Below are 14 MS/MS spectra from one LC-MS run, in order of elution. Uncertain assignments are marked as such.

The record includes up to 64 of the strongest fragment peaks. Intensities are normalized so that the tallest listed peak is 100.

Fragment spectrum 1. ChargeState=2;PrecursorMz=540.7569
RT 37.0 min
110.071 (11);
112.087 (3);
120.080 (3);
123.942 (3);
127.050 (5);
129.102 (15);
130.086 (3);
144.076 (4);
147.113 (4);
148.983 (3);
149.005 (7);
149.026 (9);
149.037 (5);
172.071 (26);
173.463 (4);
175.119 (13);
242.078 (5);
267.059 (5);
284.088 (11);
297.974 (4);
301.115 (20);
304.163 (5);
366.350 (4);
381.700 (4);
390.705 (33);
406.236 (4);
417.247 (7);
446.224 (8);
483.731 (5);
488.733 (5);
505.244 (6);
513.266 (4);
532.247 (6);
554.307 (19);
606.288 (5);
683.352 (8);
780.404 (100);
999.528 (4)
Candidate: NGEPEHIER
How sure: firm
Other candidates: nothing close
Fragment ions: 110.071 -> imm(H), 112.087 -> imm(R-NH3), 144.076 -> a2+, 172.071 -> b2+, 175.119 -> y1+, 284.088 -> b3-NH3+, 301.115 -> b3+, 304.163 -> y2+, 381.700 -> y6-H2O++, 390.705 -> y6++, 417.247 -> y3+, 446.224 -> y7-H2O++, 483.731 -> y8++, 532.247 -> p-NH3++, 554.307 -> y4+, 606.288 -> internal PEHIE, 683.352 -> y5+, 780.404 -> y6+

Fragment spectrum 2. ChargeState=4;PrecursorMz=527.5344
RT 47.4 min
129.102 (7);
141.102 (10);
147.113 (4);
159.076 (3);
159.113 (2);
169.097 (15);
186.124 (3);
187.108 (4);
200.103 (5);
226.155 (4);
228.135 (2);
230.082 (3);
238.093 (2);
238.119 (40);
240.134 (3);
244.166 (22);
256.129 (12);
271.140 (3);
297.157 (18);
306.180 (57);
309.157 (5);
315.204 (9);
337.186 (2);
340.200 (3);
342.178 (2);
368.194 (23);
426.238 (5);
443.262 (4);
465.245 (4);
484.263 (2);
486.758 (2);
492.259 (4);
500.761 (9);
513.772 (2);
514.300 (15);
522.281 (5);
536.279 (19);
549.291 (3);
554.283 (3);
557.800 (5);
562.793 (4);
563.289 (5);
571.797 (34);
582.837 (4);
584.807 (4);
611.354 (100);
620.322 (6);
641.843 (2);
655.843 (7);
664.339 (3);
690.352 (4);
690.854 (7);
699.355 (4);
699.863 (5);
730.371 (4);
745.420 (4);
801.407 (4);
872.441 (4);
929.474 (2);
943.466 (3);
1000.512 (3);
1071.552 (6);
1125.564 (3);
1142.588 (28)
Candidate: AKDQTK(+58.01)AQAAAPASVPAQAPK
How sure: tentative
Other candidates: AK(+58.01)DQTKAQAAAPASVPAQAPK (speculative)
The peaks do not settle the modification site.
Fragment ions for the first candidate: 129.102 -> y1-H2O+, 141.102 -> internal AP-CO, 147.113 -> y1+, 159.076 -> internal AS, 159.113 -> internal SV-CO, 169.097 -> internal AP, 187.108 -> internal SV, 200.103 -> internal AQ, 226.155 -> y2-H2O+, 238.119 -> internal PAS-H2O, 240.134 -> internal AAP, 244.166 -> y2+, 256.129 -> internal PAS, 271.140 -> internal AQA, 297.157 -> b3-H2O+, 306.180 -> y6++, 315.204 -> y3+, 342.178 -> internal AQAA, 368.194 -> internal PAQA, 426.238 -> y4-NH3+, 443.262 -> y4+, 465.245 -> b8++, 500.761 -> b9++, 514.300 -> y5+, 536.279 -> b10++, 562.793 -> b11-H2O++, 563.289 -> b11-NH3++, 571.797 -> b11++, 611.354 -> y6+, 620.322 -> b12++, 655.843 -> b13++, 690.352 -> b14-H2O++, 690.854 -> b14-NH3++, 699.355 -> b14++, 699.863 -> b14++ isotope, 730.371 -> b6+, 801.407 -> b7+, 929.474 -> b8+, 1000.512 -> b9+, 1071.552 -> b10+, 1125.564 -> b11-NH3+, 1142.588 -> b11+

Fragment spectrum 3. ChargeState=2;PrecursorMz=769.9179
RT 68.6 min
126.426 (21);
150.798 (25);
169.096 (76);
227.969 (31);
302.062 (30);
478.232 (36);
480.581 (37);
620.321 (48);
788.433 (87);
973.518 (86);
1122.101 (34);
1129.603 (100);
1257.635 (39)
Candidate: PALQGVGQPTGTGSIR
How sure: good
Other candidates: nothing close
Fragment ions: 169.096 -> b2+, 620.321 -> y13-H2O++, 788.433 -> y8+, 973.518 -> y10+, 1129.603 -> y12+, 1257.635 -> y13+

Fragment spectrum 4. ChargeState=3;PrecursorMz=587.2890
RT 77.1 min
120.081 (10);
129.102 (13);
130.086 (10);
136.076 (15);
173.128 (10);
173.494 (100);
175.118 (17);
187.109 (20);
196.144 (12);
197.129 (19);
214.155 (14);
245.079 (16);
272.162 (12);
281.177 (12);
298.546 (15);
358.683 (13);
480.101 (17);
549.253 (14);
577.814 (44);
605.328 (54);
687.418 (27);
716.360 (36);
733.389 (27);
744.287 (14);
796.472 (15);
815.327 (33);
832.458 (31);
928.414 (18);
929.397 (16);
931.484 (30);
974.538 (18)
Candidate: C(+58.01)PQVEEAIVQSGQK(+58.01)K
How sure: speculative
Other candidates: nothing close
Fragment ions: 129.102 -> y1-H2O+, 130.086 -> y1-NH3+, 358.683 -> y6-NH3++, 605.328 -> y5+, 716.360 -> y6-NH3+, 733.389 -> y6+, 744.287 -> b6+, 815.327 -> b7+, 832.458 -> y7+, 928.414 -> b8+

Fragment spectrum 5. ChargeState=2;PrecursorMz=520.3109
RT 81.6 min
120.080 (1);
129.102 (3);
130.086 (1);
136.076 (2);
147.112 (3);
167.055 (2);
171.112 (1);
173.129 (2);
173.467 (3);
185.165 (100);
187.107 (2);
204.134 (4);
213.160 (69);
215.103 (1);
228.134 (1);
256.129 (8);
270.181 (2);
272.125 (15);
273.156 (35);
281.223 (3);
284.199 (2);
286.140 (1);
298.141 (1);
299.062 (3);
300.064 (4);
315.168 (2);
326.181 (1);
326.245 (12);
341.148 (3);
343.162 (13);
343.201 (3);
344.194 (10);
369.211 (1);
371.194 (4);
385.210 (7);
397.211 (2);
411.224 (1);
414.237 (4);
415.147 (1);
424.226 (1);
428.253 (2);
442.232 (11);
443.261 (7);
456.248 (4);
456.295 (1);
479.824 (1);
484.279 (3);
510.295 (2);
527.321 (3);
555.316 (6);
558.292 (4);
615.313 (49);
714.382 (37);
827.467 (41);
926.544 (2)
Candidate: LVLVGDAS(-18.01)VGK
How sure: fair
Other candidates: LVLVGD(-18.01)ASVGK (speculative)
The peaks do not settle the modification site.
Fragment ions for the first candidate: 129.102 -> y1-H2O+, 130.086 -> y1-NH3+, 147.112 -> y1+, 185.165 -> a2+, 187.107 -> y2-NH3+, 204.134 -> y2+, 213.160 -> b2+, 270.181 -> internal LVG, 272.125 -> internal VGD, 326.245 -> b3+, 343.162 -> internal VGDA, 385.210 -> internal LVGD, 414.237 -> y9++, 443.261 -> y5+, 558.292 -> y6+, 615.313 -> y7+, 714.382 -> y8+, 827.467 -> y9+, 926.544 -> y10+

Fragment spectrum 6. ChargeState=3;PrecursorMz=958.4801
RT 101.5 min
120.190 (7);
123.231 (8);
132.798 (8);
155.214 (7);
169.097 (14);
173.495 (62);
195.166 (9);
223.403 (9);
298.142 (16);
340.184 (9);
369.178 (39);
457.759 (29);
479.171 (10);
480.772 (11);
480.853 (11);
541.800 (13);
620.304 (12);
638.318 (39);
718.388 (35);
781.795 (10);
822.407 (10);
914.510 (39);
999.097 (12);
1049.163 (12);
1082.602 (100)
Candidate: PAEAPTAPSPAQTLENSEPAPVSQLQSR
How sure: good
Other candidates: nothing close
Fragment ions: 169.097 -> b2+, 298.142 -> b3+, 369.178 -> b4+, 457.759 -> y8++, 541.800 -> y10++, 620.304 -> b7-H2O+, 638.318 -> b7+, 718.388 -> y6+, 822.407 -> b9+, 914.510 -> y8+, 1082.602 -> y10+

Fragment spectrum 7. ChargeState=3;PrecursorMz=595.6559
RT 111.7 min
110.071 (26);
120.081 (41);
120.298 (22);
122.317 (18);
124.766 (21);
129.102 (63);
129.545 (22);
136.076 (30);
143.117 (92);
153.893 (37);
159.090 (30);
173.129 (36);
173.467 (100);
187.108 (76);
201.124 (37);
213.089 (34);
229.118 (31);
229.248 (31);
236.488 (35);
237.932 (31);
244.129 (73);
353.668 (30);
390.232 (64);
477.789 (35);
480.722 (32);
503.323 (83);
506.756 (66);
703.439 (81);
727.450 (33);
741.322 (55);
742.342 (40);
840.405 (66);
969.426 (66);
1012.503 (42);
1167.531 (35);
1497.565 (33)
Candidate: DFNHINVELSLLGK(+58.01)K
How sure: speculative
Other candidates: nothing close
Fragment ions: 110.071 -> imm(H), 120.081 -> imm(F), 129.102 -> y1-H2O+, 187.108 -> y3-NH3++, 390.232 -> y3+, 503.323 -> y4+, 703.439 -> y6+, 741.322 -> b6+, 840.405 -> b7+, 969.426 -> b8+

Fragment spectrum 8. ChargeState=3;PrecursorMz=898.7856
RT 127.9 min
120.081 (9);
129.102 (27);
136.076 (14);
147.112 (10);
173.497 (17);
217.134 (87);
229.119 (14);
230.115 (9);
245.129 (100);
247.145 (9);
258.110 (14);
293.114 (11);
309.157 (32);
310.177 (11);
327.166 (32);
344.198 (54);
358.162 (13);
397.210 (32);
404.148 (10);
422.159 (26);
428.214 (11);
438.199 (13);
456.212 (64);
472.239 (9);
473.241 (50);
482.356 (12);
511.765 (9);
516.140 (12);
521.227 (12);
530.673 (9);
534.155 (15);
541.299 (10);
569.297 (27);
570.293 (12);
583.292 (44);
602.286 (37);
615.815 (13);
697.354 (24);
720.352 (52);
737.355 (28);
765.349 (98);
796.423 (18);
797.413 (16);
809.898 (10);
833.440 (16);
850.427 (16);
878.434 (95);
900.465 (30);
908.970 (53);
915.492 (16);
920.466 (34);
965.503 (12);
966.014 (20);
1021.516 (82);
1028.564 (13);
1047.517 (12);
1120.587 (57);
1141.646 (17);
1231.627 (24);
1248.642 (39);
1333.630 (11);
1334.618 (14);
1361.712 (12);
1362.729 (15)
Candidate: PFVEEYIPTQEIQVTSIHWSYK
How sure: firm
Other candidates: nothing close
Fragment ions: 120.081 -> imm(F), 129.102 -> y1-H2O+, 136.076 -> imm(Y), 147.112 -> y1+, 217.134 -> a2+, 229.119 -> internal VE, 230.115 -> internal TQ, 245.129 -> b2+, 247.145 -> internal FV, 258.110 -> internal QE, 293.114 -> internal EY, 309.157 -> internal PTQ-H2O, 310.177 -> y2+, 327.166 -> internal PTQ, 344.198 -> b3+, 358.162 -> internal VEE, 397.210 -> y3+, 404.148 -> internal EEY-H2O, 422.159 -> internal EEY, 456.212 -> internal PTQE, 472.239 -> internal TQEI, 473.241 -> b4+, 521.227 -> internal VEEY, 569.297 -> internal PTQEI, 583.292 -> y4+, 602.286 -> b5+, 615.815 -> y10-H2O++, 697.354 -> internal PTQEIQ, 720.352 -> y5+, 737.355 -> a6+, 765.349 -> b6+, 833.440 -> y6+, 878.434 -> b7+, 900.465 -> y15-NH3++, 908.970 -> y15++, 920.466 -> y7+, 965.503 -> y16++, 1021.516 -> y8+, 1120.587 -> y9+, 1231.627 -> y10-NH3+, 1248.642 -> y10+, 1333.630 -> b11+

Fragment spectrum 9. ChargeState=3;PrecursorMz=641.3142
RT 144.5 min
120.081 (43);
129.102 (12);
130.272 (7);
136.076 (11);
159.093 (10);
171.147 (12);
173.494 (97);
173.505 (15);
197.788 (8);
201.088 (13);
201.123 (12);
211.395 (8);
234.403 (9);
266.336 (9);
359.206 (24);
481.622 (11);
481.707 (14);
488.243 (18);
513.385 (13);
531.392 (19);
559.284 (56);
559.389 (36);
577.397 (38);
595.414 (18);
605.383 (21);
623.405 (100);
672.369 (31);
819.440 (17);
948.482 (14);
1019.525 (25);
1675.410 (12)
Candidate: LTC(+58.01)EGAVAVAEFIAESPR isolated at M+1
How sure: good
Other candidates: nothing close
Fragment ions: 120.081 -> imm(F), 359.206 -> y3+, 488.243 -> y4+, 559.284 -> y5+, 672.369 -> y6+, 819.440 -> y7+, 948.482 -> y8+, 1019.525 -> y9+

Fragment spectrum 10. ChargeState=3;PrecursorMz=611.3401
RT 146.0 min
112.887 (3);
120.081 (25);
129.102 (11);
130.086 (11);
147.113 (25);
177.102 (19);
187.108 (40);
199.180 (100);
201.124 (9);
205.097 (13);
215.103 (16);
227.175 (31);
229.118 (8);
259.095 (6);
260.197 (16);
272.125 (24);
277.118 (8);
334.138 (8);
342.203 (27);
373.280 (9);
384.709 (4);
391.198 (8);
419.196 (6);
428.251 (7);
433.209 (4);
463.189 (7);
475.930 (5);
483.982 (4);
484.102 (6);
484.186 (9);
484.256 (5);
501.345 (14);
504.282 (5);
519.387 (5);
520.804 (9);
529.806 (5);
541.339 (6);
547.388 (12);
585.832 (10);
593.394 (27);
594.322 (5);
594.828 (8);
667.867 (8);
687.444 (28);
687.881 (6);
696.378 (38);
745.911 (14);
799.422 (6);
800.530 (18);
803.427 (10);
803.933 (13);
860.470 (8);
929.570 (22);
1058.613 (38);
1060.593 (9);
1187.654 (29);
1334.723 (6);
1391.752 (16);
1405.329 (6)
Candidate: ILDVGFEEELK(+58.01)QIIK
How sure: fair
Other candidates: nothing close
Fragment ions: 120.081 -> imm(F), 129.102 -> y1-H2O+, 130.086 -> y1-NH3+, 147.113 -> y1+, 177.102 -> internal GF-CO, 187.108 -> internal DV-CO, 199.180 -> a2+, 201.124 -> internal LD-CO, 205.097 -> internal GF, 215.103 -> internal DV, 227.175 -> b2+, 229.118 -> internal LD, 259.095 -> internal EE, 260.197 -> y2+, 272.125 -> internal DVG, 277.118 -> internal FE, 334.138 -> internal GFE, 342.203 -> b3+, 373.280 -> y3+, 419.196 -> internal DVGF, 428.251 -> internal LK(+58.01)Q, 433.209 -> internal VGFE, 501.345 -> y4+, 520.804 -> y8-H2O++, 529.806 -> y8++, 541.339 -> internal LK(+58.01)QI, 594.322 -> y9++, 594.828 -> y9++ isotope, 667.867 -> y10++, 687.444 -> y5+, 696.378 -> y11++, 745.911 -> y12++, 800.530 -> y6+, 803.427 -> y13++, 803.933 -> y13++ isotope, 929.570 -> y7+, 1058.613 -> y8+, 1187.654 -> y9+, 1334.723 -> y10+, 1391.752 -> y11+

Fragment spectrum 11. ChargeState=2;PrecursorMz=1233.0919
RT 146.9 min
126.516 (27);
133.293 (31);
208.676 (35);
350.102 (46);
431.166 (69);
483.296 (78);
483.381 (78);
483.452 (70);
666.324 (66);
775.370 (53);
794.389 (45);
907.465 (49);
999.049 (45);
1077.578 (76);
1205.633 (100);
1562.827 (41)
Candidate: SC(+58.01)TVLNVEGDALGAGLLQNYVDR
How sure: good
Other candidates: nothing close
Fragment ions: 350.102 -> b3+, 431.166 -> b4-H2O+, 666.324 -> y5+, 775.370 -> b7+, 794.389 -> y6+, 907.465 -> y7+, 1077.578 -> y9+, 1205.633 -> y11+

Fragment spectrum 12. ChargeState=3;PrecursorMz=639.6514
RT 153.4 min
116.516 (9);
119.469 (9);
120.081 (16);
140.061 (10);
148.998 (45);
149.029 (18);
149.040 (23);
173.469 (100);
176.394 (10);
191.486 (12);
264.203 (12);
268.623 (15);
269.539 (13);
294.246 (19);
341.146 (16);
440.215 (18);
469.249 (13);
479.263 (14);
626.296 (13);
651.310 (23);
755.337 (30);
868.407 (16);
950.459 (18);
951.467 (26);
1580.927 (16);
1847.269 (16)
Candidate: PNEVWEIVGELGDGAFGK
How sure: good
Other candidates: nothing close
Fragment ions: 120.081 -> imm(F), 341.146 -> b3+, 440.215 -> b4+, 479.263 -> y5+, 626.296 -> b5+, 651.310 -> y7+, 755.337 -> b6+, 950.459 -> y10+

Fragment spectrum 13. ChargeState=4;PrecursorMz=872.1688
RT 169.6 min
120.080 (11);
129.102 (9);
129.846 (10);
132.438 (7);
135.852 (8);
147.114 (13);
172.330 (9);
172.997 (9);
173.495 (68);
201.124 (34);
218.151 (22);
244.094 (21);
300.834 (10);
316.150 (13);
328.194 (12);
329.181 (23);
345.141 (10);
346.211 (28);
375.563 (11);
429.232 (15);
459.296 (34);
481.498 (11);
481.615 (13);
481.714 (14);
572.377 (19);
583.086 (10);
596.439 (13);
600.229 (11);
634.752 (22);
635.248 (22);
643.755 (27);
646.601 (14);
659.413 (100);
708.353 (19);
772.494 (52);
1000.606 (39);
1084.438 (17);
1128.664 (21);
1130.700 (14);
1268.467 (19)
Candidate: DRLSDS(+79.97)TTGADSLLDISSEADQQDLLSLLQAK
How sure: speculative
Other candidates: DRLS(+79.97)DSTTGADSLLDISSEADQQDLLSLLQAK (speculative); DRLSDST(+79.97)TGADSLLDISSEADQQDLLSLLQAK (speculative); DRLSDSTT(+79.97)GADSLLDISSEADQQDLLSLLQAK (speculative)
The peaks do not settle the modification site.
Fragment ions for the first candidate: 129.102 -> y1-H2O+, 147.114 -> y1+, 201.124 -> y2-NH3+, 218.151 -> y2+, 244.094 -> internal DQ, 316.150 -> internal LSD, 329.181 -> y3-NH3+, 345.141 -> internal TGAD, 346.211 -> y3+, 459.296 -> y4+, 572.377 -> y5+, 600.229 -> b11++, 634.752 -> b12-H2O++, 635.248 -> b12-H2O++ isotope, 643.755 -> b12++, 659.413 -> y6+, 772.494 -> y7+, 1000.606 -> y9+, 1084.438 -> b10+, 1128.664 -> y10+, 1268.467 -> b12-H2O+

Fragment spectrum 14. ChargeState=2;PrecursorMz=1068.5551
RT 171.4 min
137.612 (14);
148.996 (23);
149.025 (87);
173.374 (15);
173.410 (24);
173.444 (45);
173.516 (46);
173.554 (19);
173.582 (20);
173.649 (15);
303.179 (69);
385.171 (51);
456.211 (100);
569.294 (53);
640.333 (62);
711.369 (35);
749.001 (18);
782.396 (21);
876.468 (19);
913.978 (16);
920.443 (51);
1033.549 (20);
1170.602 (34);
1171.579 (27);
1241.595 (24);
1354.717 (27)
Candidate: (+27.99)-GAVEALAAALAHISGATSVDQR
How sure: tentative
Other candidates: nothing close
Fragment ions: 303.179 -> y2+, 385.171 -> b4+, 456.211 -> b5+, 569.294 -> b6+, 640.333 -> b7+, 711.369 -> b8+, 782.396 -> b9+, 876.468 -> y18++, 920.443 -> y9+, 1170.602 -> y11+, 1354.717 -> y13+

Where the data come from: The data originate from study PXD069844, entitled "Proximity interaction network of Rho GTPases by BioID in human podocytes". The biological material was derived from Homo sapiens. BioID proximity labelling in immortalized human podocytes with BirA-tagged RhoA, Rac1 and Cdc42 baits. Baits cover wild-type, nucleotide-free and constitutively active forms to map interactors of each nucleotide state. Experimental condition: material: immortalized podocytes, streptavidin pulldown. Proteins were digested with trypsin. The experiment used Orbitrap Fusion as its mass spectrometer.